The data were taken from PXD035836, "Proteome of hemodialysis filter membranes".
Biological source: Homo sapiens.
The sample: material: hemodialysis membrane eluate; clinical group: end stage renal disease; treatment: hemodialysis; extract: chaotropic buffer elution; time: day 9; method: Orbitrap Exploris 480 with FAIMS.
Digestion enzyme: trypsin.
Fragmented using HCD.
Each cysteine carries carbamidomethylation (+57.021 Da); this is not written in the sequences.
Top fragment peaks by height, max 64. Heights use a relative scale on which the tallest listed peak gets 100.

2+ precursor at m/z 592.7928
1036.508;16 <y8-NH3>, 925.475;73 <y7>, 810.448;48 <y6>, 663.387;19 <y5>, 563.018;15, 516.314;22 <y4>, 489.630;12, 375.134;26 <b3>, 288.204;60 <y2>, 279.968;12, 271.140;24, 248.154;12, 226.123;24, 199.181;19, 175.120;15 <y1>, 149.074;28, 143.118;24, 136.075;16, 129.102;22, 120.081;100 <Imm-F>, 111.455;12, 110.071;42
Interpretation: MQDFFIDLR
Chance of being right: 99%
Molecular formula: C54H81N13O15S; Precursor mass error: +1.2 ppm; Share of listed intensity explained: 59%; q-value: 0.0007; Neutral mass: 1183.571 Da